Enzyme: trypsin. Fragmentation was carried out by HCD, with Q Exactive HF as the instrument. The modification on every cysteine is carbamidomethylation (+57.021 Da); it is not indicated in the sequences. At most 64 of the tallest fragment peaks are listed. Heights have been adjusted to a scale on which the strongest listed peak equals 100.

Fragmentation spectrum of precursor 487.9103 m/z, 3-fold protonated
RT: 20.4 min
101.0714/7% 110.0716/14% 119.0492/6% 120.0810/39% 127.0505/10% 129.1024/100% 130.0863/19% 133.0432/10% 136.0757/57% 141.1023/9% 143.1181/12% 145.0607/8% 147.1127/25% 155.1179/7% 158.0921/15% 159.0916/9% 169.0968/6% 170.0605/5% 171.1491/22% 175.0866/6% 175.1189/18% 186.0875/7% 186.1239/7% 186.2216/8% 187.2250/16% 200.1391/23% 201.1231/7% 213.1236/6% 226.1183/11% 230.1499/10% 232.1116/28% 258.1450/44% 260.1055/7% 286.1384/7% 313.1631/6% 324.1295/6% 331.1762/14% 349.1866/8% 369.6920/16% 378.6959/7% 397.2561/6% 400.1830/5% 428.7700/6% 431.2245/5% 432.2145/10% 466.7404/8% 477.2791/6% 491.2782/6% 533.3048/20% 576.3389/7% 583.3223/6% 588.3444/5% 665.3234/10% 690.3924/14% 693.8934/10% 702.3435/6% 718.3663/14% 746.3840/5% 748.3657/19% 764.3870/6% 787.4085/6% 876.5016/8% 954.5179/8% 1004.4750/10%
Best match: VVCVGSNYADHIK
Chance of being right: 90%
Mods: only the fixed ones | Chemical formula: C63H100N18O20S | Mass error: +0.6 ppm | Explained intensity: 35% | Cleavages seen: 5 of 12 | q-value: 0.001 | Precursor neutral mass: 1460.709 Da | Order not shown by the fragments: V1-V4, G5-N7, A9-D10, H11-I12
Assigned peaks: 147.1127 [y1]; 397.2561 [y3]; 583.3223 [y5]; 746.3840 [y6]; 1004.4750 [y9]; 129.1024 [y1-H2O]; 130.0863 [y1-NH3]; 171.1491 [a2]; 331.1762 [a3]; 324.1295 [internal-ADH]; 110.0716 [Imm-H]; 133.0432 [Imm-C(cam)]; 136.0757 [Imm-Y]